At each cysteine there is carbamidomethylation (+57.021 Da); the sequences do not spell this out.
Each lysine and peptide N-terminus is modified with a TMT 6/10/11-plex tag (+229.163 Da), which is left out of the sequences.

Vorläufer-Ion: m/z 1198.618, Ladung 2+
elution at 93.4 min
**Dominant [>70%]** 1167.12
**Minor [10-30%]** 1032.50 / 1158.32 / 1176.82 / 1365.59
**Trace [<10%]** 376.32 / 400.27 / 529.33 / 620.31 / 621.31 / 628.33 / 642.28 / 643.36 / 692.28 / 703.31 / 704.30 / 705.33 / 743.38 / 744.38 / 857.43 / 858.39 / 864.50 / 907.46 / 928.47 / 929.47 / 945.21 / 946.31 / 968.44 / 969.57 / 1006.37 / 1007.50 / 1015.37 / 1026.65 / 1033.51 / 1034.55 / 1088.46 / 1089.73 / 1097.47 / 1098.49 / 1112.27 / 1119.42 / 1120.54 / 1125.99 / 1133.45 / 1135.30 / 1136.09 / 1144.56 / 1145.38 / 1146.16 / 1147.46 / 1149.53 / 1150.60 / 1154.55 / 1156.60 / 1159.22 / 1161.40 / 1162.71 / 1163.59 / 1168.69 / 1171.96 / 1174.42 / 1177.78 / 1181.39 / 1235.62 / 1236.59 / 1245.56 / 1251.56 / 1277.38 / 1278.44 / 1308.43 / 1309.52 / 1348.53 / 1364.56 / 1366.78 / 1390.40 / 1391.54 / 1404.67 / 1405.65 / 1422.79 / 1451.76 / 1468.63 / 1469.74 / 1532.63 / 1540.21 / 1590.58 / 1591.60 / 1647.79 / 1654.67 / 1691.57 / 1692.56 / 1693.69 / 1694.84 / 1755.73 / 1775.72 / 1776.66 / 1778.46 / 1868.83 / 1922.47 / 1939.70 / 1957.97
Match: VAEITNACFEPANQM[Oxidation]VK [good, 90%]
PTMs: oxidation on M15 | Cleavages seen: 9 of 16 | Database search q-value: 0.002 | Observed mass: 2395.221 Da | Peptide ends: one end was not made by the enzyme | Stretches of unproven order: V1-E3, P11-V16
Annotation:
  376.32 y(1)
  1032.50 y(7)
  529.33 b(3)
  642.28 b(4)
  743.38 b(5)
  857.43 b(6)
  928.47 b(7)
  1088.46 b(8)
  1235.62 b(9)
  1364.56 b(10)
  1144.56 y(8)-NH3
  1451.76 y(10)-NH3
  643.36 b(4) isotope
  744.38 b(5) isotope
  858.39 b(6) isotope
  929.47 b(7) isotope
  1033.51 y(7) isotope
  1236.59 b(9) isotope

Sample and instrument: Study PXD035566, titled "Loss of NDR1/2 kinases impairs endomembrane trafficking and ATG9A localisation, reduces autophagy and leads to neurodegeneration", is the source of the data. Organism of origin: Mus musculus. Recorded for this sample: strain: C57BL/6J background; material: hippocampus; time: postnatal day 20; extract: total proteome (phospho-enrichment flow-through), high-pH reversed-phase fraction; tmt mix: 5 control and 5 Ndr1/2 double knockout hippocampi; fraction: high-pH fraction 4. For digestion, trypsin was used. MS instrument: Orbitrap Eclipse | fragmentation: CID. The fragment scans are low resolution (about ±0.5 m/z).